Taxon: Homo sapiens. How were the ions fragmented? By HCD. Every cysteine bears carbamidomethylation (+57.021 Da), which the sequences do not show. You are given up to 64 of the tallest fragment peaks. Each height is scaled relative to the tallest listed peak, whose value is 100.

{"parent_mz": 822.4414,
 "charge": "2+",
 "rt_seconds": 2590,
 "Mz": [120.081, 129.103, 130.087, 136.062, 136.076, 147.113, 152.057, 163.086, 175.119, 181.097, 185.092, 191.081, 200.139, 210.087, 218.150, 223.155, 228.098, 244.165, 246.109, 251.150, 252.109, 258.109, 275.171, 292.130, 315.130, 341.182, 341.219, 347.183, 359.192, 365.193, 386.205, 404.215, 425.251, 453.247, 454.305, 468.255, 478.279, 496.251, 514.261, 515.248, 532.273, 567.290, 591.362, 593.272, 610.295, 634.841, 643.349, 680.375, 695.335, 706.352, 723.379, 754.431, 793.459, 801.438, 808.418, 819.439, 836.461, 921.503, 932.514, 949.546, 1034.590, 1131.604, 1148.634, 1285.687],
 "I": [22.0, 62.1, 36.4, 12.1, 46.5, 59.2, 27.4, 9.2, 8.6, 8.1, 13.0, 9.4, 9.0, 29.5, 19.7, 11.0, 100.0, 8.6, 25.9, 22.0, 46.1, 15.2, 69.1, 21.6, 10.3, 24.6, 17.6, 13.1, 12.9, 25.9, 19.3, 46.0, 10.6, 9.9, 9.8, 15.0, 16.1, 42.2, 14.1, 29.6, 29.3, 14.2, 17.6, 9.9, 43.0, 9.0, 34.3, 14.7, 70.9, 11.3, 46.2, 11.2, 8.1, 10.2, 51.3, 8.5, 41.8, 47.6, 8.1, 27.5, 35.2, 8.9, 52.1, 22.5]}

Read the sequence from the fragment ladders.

In neutral form, the 2+ precursor at m/z 822.4414 has a mass of 1642.868 Da.

y ladder, starting at 19.018 for water plus a proton, read from the C-terminus:
y1 147.113: +128.095 = K
y2 218.150: +71.037 = A
y3 275.171: +57.021 = G
y4 404.215: +129.044 = E
y5 532.273: +128.058 = Q
y6 695.335: +163.062 = Y
y7 808.418: +113.083 = L/I
y8 921.503: +113.085 = L/I
y9 1034.590: +113.087 = L/I
y10 1148.634: +114.044 = N
y11 1285.687: +137.053 = H
What is left from the last y ion to MH+: 358.19 = an unassigned stretch

b series from the N-terminal end, starting value H+ (1.007):
b2 246.109: +245.102 = perhaps M + N (order unknown)
b3 359.192: +113.083 = L/I
b4 496.251: +137.059 = H
b5 610.295: +114.044 = N
b6 723.379: +113.084 = L/I
b7 836.461: +113.082 = L/I
b8 949.546: +113.085 = L/I

The steps fix <245.102>LHNLLLYQEGAK, where a mass stands for residues that they leave open. Mass does not tell L from I, so L stands for either.

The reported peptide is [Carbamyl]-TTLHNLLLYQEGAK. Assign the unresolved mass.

Gap 245.102 -> [Carbamyl]-TT (245.101)
Calculated mass 1642.868 Da; observed 1642.868 Da.

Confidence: 0.99
Peak labels: y_1-18 = 129.103, y_1-17 = 130.087, imm. Y = 136.076, y_1 = 147.113, y_2-18 = 200.139, y_2 = 218.150, internal LH-28 = 223.155, b_2-18 = 228.098, b_2 = 246.109, internal LH = 251.150, internal HN = 252.109, internal QE = 258.109, y_3 = 275.171, internal YQ = 292.130, internal QEG = 315.130, b_3-18 = 341.182, internal NLL = 341.219, b_3 = 359.192, internal LHN = 365.193, y_4-18 = 386.205, y_4 = 404.215, internal NLLL = 454.305, a_4 = 468.255, internal LHNL = 478.279, b_4 = 496.251, y_5-18 = 514.261, y_5-17 = 515.248, y_5 = 532.273, b_5-17 = 593.272, b_5 = 610.295, y_11-17^2 = 634.841, y_11^2 = 643.349, y_6 = 695.335, b_6-17 = 706.352, b_6 = 723.379, y_7 = 808.418, b_7-17 = 819.439, b_7 = 836.461, y_8 = 921.503, b_8-17 = 932.514, b_8 = 949.546, y_9 = 1034.590, y_10-17 = 1131.604, y_10 = 1148.634, y_11 = 1285.687